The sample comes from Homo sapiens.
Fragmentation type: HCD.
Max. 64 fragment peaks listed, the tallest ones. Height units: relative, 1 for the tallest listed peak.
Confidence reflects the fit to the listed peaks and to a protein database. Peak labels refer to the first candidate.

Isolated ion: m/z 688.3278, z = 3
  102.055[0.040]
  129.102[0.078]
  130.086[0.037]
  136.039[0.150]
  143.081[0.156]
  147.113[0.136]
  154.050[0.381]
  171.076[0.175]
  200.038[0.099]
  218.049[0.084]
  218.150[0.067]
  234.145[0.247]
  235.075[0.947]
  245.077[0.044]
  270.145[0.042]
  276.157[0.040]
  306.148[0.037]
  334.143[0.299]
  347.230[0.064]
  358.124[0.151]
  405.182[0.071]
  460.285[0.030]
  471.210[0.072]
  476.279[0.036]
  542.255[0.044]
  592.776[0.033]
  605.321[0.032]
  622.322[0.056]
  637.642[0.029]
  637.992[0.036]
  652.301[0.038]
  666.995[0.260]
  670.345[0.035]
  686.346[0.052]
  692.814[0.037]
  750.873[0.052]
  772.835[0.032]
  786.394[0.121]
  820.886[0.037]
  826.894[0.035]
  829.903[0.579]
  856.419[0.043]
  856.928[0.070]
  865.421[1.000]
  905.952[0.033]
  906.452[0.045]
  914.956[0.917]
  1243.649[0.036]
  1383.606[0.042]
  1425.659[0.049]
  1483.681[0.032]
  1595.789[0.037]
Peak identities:
147.113,y1 +K
234.145,y2 +S
347.230,y3 +L
476.279,y4 +E
605.321,y5 +E
1243.649,y11
622.322,y11++
686.346,y12++ +Q
750.873,y13++ +E
786.394,y14++ +A
829.903,y15++ +S
865.421,y16++ +A
914.956,y17++ +V
235.075,b2 +SM[+15.9949]
334.143,b3 +V
405.182,b4 +A
129.102,y1-H2O
130.086,y1-NH3
1483.681,y13-NH3
820.886,y15-H2O++
856.419,y16-H2O++
905.952,y17-H2O++
906.452,y17-NH3++
171.076,b2-CH4SO
270.145,b3-CH4SO
306.148,a3
666.995,precursor-CH4SO+++
245.077,int. DE
102.055,E immonium
856.928,y16-H2O++ isotope
Top candidate: SM[+15.9949]VASAEQPRGNVDEELSK
Assignment confidence: firm
Elemental formula: C83H139N25O34S | Monoisotopic mass: 2061.9637 Da | Precursor mass error: -1.0 ppm | Bond coverage: 12 of 18 | From protein: Protein phosphatase inhibitor 2 (PPP1R2, P41236) | Position in protein: 24-42 | Organism: Homo sapiens | Measured neutral mass: 2061.962 Da